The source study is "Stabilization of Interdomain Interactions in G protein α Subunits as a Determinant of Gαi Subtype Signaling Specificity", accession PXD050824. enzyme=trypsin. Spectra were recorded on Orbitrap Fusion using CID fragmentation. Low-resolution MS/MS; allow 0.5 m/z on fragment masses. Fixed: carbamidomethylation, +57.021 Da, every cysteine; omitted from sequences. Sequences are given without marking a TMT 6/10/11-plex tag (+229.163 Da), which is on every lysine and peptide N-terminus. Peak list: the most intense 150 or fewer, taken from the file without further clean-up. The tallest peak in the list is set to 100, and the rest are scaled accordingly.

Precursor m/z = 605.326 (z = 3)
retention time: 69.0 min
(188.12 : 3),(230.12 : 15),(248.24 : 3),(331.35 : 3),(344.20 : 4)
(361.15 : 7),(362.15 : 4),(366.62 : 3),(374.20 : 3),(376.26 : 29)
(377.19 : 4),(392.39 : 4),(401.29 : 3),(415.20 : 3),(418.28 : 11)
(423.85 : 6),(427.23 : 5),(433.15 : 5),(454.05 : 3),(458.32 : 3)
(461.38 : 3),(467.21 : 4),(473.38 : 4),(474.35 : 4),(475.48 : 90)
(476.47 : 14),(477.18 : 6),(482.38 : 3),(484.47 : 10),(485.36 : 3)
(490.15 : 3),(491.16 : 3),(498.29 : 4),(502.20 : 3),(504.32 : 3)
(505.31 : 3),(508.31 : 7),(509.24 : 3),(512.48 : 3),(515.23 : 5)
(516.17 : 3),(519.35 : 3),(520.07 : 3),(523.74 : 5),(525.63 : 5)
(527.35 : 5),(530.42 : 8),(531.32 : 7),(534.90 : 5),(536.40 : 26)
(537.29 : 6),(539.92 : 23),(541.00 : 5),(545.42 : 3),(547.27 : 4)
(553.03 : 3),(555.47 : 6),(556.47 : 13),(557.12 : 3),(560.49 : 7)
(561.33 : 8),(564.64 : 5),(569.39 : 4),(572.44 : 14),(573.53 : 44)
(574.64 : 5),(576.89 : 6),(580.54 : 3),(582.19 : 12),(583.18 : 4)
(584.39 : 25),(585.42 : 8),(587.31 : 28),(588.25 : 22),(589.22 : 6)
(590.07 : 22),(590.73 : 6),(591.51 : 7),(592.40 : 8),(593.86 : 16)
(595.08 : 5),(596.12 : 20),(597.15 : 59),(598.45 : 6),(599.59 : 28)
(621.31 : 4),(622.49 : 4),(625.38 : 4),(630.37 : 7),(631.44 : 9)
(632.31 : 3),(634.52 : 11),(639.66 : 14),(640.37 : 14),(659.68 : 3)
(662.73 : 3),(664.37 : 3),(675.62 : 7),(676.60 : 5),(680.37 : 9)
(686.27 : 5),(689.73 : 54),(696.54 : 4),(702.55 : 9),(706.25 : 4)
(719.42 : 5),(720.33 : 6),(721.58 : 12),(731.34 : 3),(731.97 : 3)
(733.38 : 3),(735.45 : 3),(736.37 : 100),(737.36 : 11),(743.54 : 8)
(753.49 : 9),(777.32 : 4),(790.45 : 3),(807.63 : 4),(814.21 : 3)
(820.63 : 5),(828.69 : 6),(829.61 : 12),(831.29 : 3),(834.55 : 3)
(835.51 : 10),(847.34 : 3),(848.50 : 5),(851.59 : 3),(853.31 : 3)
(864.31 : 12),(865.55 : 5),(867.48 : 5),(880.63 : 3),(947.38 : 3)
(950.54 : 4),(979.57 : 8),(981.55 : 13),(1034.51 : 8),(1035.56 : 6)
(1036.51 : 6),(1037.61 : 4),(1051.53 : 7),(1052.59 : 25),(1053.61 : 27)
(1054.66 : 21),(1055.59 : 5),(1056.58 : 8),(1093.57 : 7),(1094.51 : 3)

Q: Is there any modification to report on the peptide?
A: Modifications to report: none.

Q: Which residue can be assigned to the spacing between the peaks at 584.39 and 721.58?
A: Taking the difference yields 137.19, in agreement with histidine (H), residue mass 137.06.

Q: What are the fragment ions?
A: 376.26 [y1 +K] | 536.40 [y2 +C] | 736.37 [y4 +EA] | 864.31 [y5 +Q] | 1093.57 [y7 +ND] | 584.39 [b4] | 721.58 [b5 +H] | 835.51 [b6 +N] | 418.28 [b6++] | 950.54 [b7 +D] | 475.48 [b7++] | 539.92 [b8++ +Q] | 599.59 [p-H2O+++] | 377.19 [y1 isotope] | 537.29 [y2 isotope] | 585.42 [b4 isotope] | 737.36 [y4 isotope] | 1094.51 [y7 isotope]

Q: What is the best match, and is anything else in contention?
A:
1. VAALHNDQEACK, confident, 99%

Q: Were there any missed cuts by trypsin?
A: Zero.

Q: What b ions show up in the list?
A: b4, b5, b6, b7 and b8.

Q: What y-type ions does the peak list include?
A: y1, y2, y4, y5 and y7.

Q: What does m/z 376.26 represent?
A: The annotation at m/z 376.26 is y1, which stands for the last residue (K), charge 1+.